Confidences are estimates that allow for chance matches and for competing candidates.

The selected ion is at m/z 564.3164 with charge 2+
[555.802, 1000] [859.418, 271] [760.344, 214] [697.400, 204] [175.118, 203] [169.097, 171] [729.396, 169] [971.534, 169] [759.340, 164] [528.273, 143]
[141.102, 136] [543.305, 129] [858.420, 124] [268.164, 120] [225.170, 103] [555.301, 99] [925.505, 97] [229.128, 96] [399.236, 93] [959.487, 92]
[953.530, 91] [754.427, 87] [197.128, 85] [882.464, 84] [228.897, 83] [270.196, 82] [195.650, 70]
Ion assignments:
m/z 175.118: y1
m/z 729.396: y7
m/z 971.534: y9
m/z 270.196: b2
m/z 399.236: b3
m/z 697.400: b6
m/z 754.427: b7
m/z 882.464: b8
m/z 953.530: b9
m/z 229.128: y2-NH3
m/z 555.802: prec-NH3^2+
ID: RLENAIGQAR
Chance of being right: 99%
Intensity explained: 52%
Bonds covered: 7 of 9
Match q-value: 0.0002
Source protein: NADH-quinone oxidoreductase subunit NuoF (CPZ25_006595, A0A4P9C6A1)
Species: Eubacterium maltosivorans
Precursor neutral mass: 1126.618 Da

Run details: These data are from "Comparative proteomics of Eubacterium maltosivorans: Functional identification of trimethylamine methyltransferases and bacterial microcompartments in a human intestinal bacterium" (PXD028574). The sample under study is from Eubacterium maltosivorans. Digest: trypsin. The measurements used Orbitrap Exploris 480 as the mass spectrometer and HCD for fragmentation.